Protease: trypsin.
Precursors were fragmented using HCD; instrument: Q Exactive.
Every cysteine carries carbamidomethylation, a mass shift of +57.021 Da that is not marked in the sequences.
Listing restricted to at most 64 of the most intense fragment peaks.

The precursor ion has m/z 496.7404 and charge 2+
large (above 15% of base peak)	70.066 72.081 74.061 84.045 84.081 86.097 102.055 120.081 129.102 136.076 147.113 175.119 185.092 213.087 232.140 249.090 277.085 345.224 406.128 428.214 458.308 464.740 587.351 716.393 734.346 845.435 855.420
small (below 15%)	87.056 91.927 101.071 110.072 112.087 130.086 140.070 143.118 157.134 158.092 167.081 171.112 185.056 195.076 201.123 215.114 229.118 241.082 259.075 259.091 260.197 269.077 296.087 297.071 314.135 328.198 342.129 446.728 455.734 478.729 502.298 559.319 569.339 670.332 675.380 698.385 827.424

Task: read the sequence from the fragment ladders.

Precursor neutral mass is 991.466 Da (m/z 496.7404, charge state 2+).

Stepping through the y ions from the C-terminus, beginning from water plus a proton (19.018):
y1 175.119: +156.101 = R
y2 232.140: +57.021 = G
y3 345.224: +113.084 = L/I
y4 458.308: +113.084 = L/I
y5 587.351: +129.043 = E
y6 716.393: +129.042 = E
y7 845.435: +129.042 = E
From the final y ion to the whole peptide (MH+): 147.04 = M(+15.99)

From the N-terminus, the b series, with one proton (1.007) as its origin:
b2 277.085: +276.078 = a mass that would fit E + M(+15.99)
b3 406.128: +129.043 = E

The peptide that matches is M(ox)EEELLGR, with a calculated mass of 991.464 Da. Telling L from I takes more than these masses.

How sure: secure
Peak annotations: 175.119 y(1), 232.140 y(2), 345.224 y(3), 458.308 y(4), 587.351 y(5), 716.393 y(6), 845.435 y(7), 277.085 b(2), 406.128 b(3), 158.092 y(1)-17, 215.114 y(2)-17, 328.198 y(3)-17, 569.339 y(5)-18, 698.385 y(6)-18, 827.424 y(7)-18, 213.087 b(2)-64, 259.075 b(2)-18, 342.129 b(3)-64, 249.090 a(2), 464.740 prec-64^2, 143.118 int LG-28, 171.112 int LG, 241.082 int EE-18, 259.091 int EE, 84.045 immonium E-18, 86.097 immonium L/I, 102.055 immonium E, 112.087 immonium R-17